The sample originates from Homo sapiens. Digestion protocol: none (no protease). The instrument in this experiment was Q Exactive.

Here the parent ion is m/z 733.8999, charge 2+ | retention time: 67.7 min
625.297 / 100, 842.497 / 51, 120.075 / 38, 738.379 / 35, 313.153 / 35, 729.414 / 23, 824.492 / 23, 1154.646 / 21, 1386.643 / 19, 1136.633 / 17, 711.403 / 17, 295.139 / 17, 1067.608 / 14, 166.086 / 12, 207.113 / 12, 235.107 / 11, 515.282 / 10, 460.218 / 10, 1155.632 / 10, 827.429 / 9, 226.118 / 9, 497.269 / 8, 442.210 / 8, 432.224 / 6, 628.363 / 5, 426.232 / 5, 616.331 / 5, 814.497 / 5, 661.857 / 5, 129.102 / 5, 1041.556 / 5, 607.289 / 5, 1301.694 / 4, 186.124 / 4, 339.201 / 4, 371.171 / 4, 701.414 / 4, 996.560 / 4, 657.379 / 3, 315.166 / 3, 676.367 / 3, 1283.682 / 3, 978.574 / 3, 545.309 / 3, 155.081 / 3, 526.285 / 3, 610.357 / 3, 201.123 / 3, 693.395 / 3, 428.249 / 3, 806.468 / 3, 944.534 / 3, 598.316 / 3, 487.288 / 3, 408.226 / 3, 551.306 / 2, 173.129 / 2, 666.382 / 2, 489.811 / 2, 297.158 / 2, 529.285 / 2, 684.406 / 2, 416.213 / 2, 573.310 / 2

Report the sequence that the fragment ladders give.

The precursor is at m/z 733.8999, its charge is 2+, and its neutral mass is 1465.785 Da.

We read the y series from the C-terminus, starting from water plus a proton (19.018):
y1 166.086: +147.068 = F
y2 313.153: +147.067 = F
y ion 625.297: +312.144 = a gap, left open
y ion 738.379: +113.082 = L/I
MH+ - last y ion: 728.41 = a gap, left open

b series | from N-terminus | start H+ (1.007):
b2 186.124: +185.117 = a gap consistent with G + K
b3 315.166: +129.042 = E
b4 416.213: +101.047 = T
b5 515.282: +99.069 = V
b6 616.331: +101.049 = T
b7 729.414: +113.083 = L/I
b8 842.497: +113.083 = L/I
b10 996.560: +154.063 = a gap consistent with G + P
b11 1067.608: +71.048 = A
b12 1154.646: +87.038 = S
MH+ minus water minus the last b ion: 294.14 = tentatively F + F

Sequence with mass gaps: <gap 185.117>ETVTLL<gap 154.063>ASFF. Any L could be I.

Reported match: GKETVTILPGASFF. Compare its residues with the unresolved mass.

The gap of 185.117 is GK, calculated 185.116.
The gap of 154.063 is PG, calculated 154.074.
Its calculated mass is 1465.782 Da, and the precursor gives 1465.785.

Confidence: confident
Labelled peaks:
155.081 internal-PG
166.086 y1
173.129 internal-TV-CO
186.124 b2
201.123 internal-TV
207.113 internal-SF-CO
226.118 internal-PGA
235.107 internal-SF
297.158 b3-H2O
313.153 y2
315.166 b3
339.201 internal-LPGA
416.213 b4
460.218 internal-PGASF
487.288 a5
497.269 b5-H2O
515.282 b5
598.316 b6-H2O
607.289 y6-H2O
616.331 b6
625.297 y6
701.414 a7
711.403 b7-H2O
729.414 b7
738.379 y7
814.497 a8
824.492 b8-H2O
842.497 b8
978.574 b10-H2O
996.560 b10
1067.608 b11
1136.633 b12-H2O
1154.646 b12
1283.682 b13-H2O
1301.694 b13